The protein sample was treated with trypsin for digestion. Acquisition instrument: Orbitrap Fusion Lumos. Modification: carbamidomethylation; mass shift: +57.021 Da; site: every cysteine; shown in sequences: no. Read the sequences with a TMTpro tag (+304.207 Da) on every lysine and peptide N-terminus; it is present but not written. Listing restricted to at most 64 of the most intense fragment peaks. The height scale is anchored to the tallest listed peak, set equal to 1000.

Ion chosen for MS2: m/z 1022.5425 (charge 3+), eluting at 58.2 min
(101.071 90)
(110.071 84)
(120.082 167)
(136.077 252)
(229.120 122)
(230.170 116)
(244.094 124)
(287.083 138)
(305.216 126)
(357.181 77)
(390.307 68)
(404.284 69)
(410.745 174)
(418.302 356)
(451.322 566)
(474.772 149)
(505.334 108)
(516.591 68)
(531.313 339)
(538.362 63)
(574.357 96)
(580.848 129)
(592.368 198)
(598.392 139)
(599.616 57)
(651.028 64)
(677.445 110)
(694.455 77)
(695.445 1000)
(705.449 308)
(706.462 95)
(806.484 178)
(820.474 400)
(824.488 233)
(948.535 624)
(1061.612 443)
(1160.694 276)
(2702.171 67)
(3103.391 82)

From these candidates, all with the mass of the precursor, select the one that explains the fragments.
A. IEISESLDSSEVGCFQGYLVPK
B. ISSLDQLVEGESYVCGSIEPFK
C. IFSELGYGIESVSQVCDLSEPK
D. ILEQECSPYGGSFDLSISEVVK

The answer is ISSLDQLVEGESYVCGSIEPFK, option B. b and y ions with a match: 2 for A, 12 for B, 2 for C and 2 for D.

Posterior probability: 0.99
Peaks accounted for: 101.071 imm Q, 120.082 imm F, 136.077 imm Y, 229.120 internal LD, 244.094 internal DQ, 305.216 cleaved tag, 357.181 internal LDQ, 390.307 a1, 418.302 b1, 451.322 y1, 505.334 b2, 574.357 b3-H2O, 592.368 b3, 598.392 y2, 695.445 y3, 705.449 b4, 806.484 y4-H2O, 820.474 b5, 824.488 y4, 948.535 b6, 1061.612 b7, 1160.694 b8